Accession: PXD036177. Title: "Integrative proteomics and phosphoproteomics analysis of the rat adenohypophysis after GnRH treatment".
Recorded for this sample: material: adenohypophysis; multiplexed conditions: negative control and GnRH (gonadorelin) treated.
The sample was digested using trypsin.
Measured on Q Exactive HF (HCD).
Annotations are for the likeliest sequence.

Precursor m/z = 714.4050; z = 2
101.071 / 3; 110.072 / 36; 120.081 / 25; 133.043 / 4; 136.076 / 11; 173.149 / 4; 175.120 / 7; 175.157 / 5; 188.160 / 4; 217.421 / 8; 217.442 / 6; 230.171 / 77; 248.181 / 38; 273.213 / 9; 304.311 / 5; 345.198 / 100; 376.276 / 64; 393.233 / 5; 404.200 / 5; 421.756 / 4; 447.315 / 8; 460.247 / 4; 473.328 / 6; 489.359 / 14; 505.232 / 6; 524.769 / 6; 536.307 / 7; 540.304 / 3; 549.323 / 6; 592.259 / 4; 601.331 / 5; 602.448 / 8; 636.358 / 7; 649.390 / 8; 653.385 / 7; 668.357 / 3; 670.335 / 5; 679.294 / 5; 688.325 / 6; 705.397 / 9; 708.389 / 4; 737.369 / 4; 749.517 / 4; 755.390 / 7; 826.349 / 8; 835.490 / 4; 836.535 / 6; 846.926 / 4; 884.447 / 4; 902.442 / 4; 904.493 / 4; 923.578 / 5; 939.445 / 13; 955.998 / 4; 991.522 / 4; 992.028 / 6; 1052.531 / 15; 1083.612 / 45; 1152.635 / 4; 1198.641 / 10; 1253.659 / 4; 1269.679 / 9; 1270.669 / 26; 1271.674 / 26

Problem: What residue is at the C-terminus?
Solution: K = lysine.

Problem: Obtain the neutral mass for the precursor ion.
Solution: Evaluating 2 × (m/z − 1.00728) gives 1426.795 Da.

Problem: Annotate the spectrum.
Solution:
y1 +K[TMT6plex] 376.276
y2 +I 489.359
y3 +L 602.448
y4 +F 749.517
y5 +S 836.535
y6 +S 923.578
y7 +C[Carbamidomethyl] 1083.612
b1 +[TMT6plex]-N[Deamidated] 345.198
b2 +C[Carbamidomethyl] 505.232
b3 +S 592.259
b4 +S 679.294
b5 +F 826.349
b6 +L 939.445
b7 +I 1052.531
precursor-H2O++ 705.397
immonium F 120.081
immonium C(cam) 133.043
intact tag 230.171

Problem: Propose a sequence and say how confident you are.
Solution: [TMT6plex]-N[Deamidated]C[Carbamidomethyl]SSFLIK[TMT6plex] 99%